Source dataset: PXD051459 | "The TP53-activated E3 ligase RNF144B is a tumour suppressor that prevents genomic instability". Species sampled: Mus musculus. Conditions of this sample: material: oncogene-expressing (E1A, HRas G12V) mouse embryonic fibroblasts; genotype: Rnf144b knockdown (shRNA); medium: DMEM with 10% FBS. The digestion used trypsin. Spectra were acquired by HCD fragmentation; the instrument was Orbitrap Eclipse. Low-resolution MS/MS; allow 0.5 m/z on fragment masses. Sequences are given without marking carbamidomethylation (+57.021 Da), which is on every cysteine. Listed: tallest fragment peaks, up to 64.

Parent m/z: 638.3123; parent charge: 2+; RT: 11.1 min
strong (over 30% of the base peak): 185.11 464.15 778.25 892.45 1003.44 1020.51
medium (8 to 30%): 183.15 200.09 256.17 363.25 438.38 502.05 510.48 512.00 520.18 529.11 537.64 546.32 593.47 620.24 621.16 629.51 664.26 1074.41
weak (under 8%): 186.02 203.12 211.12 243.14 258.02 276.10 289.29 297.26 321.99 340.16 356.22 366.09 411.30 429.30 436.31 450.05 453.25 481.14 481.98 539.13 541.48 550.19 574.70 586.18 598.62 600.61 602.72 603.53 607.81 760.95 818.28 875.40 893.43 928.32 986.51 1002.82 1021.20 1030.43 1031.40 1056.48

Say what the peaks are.
276.10: y2+
363.25: y3+
464.15: y4+
593.47: y5+
664.26: y6+
778.25: y7+
892.45: y8+
1020.51: y9+
546.32: y10++
185.11: b2+
256.17: b3+
875.40: y8-NH3+
1003.44: y9-NH3+
1074.41: y10-NH3+
366.09: b4-H2O+
481.14: b5-NH3+
356.22: a4+
629.51: precursor-H2O++
893.43: y8+ iso1

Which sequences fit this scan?
1. ALAQNNAETSEK - 0.99

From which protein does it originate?
Rap1 GTPase-GDP dissociation stimulator 1 (Rap1gds1, E9Q912), residues 33 to 44; it is shared, with other genes numbering 1.

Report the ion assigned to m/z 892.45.
The ion y8+ gives the peak at m/z 892.45; it corresponds to the last 8 residues (NNAETSEK), charge 1+.

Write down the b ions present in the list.
b2 and b3.

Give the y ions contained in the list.
y2, y3, y4, y5, y6, y7, y8, y9 and y10.